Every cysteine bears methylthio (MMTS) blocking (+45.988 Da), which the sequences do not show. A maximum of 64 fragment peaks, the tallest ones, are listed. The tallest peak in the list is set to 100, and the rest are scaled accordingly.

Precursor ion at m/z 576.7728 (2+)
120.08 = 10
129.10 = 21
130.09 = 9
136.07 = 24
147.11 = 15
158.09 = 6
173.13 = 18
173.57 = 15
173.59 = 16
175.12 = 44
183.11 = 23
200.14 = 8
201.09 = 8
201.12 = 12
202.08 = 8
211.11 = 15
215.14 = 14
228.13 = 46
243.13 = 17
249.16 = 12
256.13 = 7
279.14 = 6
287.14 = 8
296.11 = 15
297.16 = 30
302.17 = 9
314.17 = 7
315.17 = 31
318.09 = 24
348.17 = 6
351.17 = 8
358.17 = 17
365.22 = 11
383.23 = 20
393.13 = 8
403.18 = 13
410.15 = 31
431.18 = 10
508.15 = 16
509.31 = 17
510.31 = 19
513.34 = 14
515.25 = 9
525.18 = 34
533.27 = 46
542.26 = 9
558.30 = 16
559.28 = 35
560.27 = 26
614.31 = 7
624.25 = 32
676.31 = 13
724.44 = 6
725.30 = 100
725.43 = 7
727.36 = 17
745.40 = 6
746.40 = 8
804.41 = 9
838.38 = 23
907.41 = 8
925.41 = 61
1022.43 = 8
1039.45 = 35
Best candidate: INSITVDNCK (confidence 99%)
Modifications: only the fixed ones; Chemical formula: C46H81N13O17S2; Theoretical neutral mass: 1151.5315 Da; Precursor error: -0.4 ppm; Intensity explained: 53%; Backbone bonds with an ion: 9 of 9; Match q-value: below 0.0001; Protein match: Adenylyl cyclase-associated protein 1 (Cap1, P40124)
Ions assigned: y1 at 147.11, y2 at 296.11, y3 at 410.15, y4 at 525.18, y5 at 624.25, y6 at 725.30, y7 at 838.38, y8 at 925.41, y9 at 1039.45, b2 at 228.13, b3 at 315.17, y1-H2O at 129.10, y1-NH3 at 130.09, y3-NH3 at 393.13, y4-NH3 at 508.15, y8-H2O at 907.41, y9-NH3 at 1022.43, b2-NH3 at 211.11, b3-H2O at 297.16, a2 at 200.14, SI-CO internal at 173.13, SI-H2O internal at 183.11, SI internal at 201.12, NS internal at 202.08, IT internal at 215.14, SIT internal at 302.17

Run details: Sample origin: Mus musculus. Lacrimal glands lysed in 8 M urea buffer, sonicated; 200 µg protein digested with trypsin/Lys-C on S-Trap; nanoLC (C18, 120 min gradient) on Orbitrap Fusion, DDA top-20 HCD, label-free quantitation. Sample conditions: material: lacrimal gland; strain: NOR/LtJ (NOD-derived); health: Sjögren's disease model (dry eye); time: 38 weeks of age; extract: urea lysate, S-Trap tryptic digest. Peptides were generated by digestion with trypsin. Fragmentation was carried out by HCD, with Orbitrap Fusion ETD as the instrument.